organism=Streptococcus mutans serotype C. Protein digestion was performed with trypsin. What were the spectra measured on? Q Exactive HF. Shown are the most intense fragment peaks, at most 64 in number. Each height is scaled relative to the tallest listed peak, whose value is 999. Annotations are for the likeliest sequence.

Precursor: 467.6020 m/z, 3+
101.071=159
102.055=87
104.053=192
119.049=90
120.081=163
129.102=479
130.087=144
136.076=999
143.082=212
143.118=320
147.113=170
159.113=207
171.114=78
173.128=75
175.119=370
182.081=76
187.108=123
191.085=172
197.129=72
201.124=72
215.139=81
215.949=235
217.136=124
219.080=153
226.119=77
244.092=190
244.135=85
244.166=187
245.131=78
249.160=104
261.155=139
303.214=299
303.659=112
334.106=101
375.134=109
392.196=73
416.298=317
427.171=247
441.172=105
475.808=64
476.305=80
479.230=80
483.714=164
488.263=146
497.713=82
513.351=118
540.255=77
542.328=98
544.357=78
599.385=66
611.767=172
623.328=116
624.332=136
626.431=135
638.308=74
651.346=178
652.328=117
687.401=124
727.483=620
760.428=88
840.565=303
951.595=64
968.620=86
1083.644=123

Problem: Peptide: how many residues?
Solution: 12 amino acid residues.

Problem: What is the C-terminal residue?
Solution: K = lysine.

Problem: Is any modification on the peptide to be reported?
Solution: No reportable modification.

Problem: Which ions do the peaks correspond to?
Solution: 147.113: y1 +K, 244.166: y2 +P, 513.351: y4 +RL, 626.431: y5 +I, 727.483: y6 +T, 840.565: y7 +I, 968.620: y8 +Q, 1083.644: y9 +D, 542.328: y9++, 187.108: b2 +VS, 129.102: y1-H2O, 130.087: y1-NH3, 951.595: y8-NH3, 475.808: y8-H2O++, 476.305: y8-NH3++, 159.113: a2, 334.106: int(SMD), 375.134: int(MDQ), 101.071: immonium Q, 104.053: immonium M

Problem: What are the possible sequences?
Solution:
* VSMDQITIRLPK (confidence 99%)